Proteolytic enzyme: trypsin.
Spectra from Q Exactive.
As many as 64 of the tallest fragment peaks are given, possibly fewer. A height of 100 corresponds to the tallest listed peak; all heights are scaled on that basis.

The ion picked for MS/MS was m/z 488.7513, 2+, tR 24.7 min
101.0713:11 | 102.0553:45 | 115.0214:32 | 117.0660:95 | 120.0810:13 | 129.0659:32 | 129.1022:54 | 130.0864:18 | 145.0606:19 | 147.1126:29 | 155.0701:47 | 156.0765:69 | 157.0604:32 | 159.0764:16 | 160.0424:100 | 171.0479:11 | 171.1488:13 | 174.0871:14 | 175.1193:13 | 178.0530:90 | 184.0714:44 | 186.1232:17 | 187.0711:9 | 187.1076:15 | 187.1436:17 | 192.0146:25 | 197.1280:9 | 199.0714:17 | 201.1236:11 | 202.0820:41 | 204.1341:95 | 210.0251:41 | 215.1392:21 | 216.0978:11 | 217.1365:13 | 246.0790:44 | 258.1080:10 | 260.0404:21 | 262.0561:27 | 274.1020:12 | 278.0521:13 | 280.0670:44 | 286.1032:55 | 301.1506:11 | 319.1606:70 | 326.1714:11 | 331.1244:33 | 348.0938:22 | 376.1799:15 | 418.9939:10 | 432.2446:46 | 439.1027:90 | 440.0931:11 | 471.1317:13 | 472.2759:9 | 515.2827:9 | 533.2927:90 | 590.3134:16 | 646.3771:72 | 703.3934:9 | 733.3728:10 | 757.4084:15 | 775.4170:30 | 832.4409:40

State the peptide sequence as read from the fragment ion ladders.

The precursor's neutral mass is 975.488 Da, given m/z 488.7513 and charge 2+.

Stepping through the y ions from the C-terminus, beginning from water plus a proton (19.018):
y1 147.1126: +128.0948 = K
y2 204.1341: +57.0215 = G
y3 319.1606: +115.0265 = D
y4 432.2446: +113.0840 = L/I
y5 533.2927: +101.0481 = T
y6 646.3771: +113.0844 = L/I
y7 775.4170: +129.0399 = E
y8 832.4409: +57.0239 = G
MH+ exceeds the last y ion by 144.05, corresponding to S with the terminal +57.02

b series from the N-terminal end, starting value H+ (1.007):
b1 145.0606: +144.0533 = S with the terminal +57.02
b2 202.0820: +57.0214 = G
b3 331.1244: +129.0424 = E

Peptide matched to the spectrum: (cam)-SGELTLDGK, computed mass 975.487 Da. The ladders do not distinguish L from I.

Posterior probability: 90%
Annotated peaks:
102.0553 → Imm-E
117.0660 → a1
129.1022 → y1-H2O
130.0864 → y1-NH3
145.0606 → b1
147.1126 → y1
174.0871 → a2
184.0714 → b2-H2O
186.1232 → y2-H2O
187.1076 → y2-NH3
202.0820 → b2
204.1341 → y2
301.1506 → y3-H2O
319.1606 → y3
331.1244 → b3
432.2446 → y4
515.2827 → y5-H2O
533.2927 → y5
646.3771 → y6
757.4084 → y7-H2O
775.4170 → y7
832.4409 → y8